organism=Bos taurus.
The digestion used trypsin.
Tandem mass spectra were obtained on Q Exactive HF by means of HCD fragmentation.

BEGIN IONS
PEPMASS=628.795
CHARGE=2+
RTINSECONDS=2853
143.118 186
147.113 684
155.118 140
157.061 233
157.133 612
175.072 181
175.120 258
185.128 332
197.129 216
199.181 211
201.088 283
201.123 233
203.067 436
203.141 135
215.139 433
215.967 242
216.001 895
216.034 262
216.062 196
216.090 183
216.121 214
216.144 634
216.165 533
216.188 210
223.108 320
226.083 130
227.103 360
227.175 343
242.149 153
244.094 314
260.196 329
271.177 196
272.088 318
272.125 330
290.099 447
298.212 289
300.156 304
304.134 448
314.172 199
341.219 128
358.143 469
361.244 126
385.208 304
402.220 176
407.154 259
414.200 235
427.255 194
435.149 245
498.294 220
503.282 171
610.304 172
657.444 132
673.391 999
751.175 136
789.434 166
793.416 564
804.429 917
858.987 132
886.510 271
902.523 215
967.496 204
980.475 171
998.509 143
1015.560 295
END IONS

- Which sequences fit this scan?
  SDSYMGLDQIK [very high, 99%]

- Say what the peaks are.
  y1 147.113
a2 175.072
b2 203.067
y2 260.196
b3-H2O 272.088
b3 290.099
int(GLDQ) 414.200
b4-H2O 435.149
y4 503.282
y6 673.391
y7 804.429
y8 967.496

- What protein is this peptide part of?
  Translocation protein SEC63 homolog (SEC63, A0AAA9TG38), residues 782 to 792.